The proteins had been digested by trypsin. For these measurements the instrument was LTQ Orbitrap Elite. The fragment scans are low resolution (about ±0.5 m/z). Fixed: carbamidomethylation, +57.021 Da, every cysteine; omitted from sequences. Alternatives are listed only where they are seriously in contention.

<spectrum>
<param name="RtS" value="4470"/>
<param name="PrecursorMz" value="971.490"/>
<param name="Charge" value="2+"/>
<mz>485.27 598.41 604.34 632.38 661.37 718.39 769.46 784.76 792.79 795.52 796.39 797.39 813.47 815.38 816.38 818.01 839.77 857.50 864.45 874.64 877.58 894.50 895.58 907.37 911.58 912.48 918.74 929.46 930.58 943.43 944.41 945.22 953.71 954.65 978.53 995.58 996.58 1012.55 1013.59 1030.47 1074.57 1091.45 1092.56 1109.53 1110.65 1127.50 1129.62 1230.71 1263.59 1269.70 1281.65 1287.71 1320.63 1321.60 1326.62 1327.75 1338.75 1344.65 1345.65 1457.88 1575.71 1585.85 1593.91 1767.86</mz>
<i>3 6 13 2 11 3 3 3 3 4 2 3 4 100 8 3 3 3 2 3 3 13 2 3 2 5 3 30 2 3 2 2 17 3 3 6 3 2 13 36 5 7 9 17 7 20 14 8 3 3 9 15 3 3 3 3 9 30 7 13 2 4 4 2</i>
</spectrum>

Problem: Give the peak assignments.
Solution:
- b4, 485.27
- b5, 598.41
- y6, 604.34
- y7, 661.37
- y8, 718.39
- b8-H2O, 795.52
- y9-H2O, 797.39
- b8, 813.47
- y9, 815.38
- y9 13C, 816.38
- b9-H2O, 894.50
- y10-H2O, 911.58
- y10, 929.46
- y10 13C, 930.58
- b10-H2O, 995.58
- y11-H2O, 1012.55
- b10, 1013.59
- y11, 1030.47
- b11-H2O, 1109.53
- b11, 1127.50
- y12, 1129.62
- y13, 1230.71
- b13-H2O, 1263.59
- y14-H2O, 1269.70
- b13, 1281.65
- y14, 1287.71
- b14-H2O, 1320.63
- y15-H2O, 1326.62
- b14, 1338.75
- y15, 1344.65
- y15 13C, 1345.65
- y16, 1457.88
- y17, 1585.85
- b17, 1593.91
- b19, 1767.86

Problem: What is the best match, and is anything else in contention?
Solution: NLEQLGGTVTNPGGPGTSSR
P(correct): 99%

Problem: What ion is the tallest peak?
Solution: m/z 815.38: y9, the last 9 residues (PGGPGTSSR), charge 1+.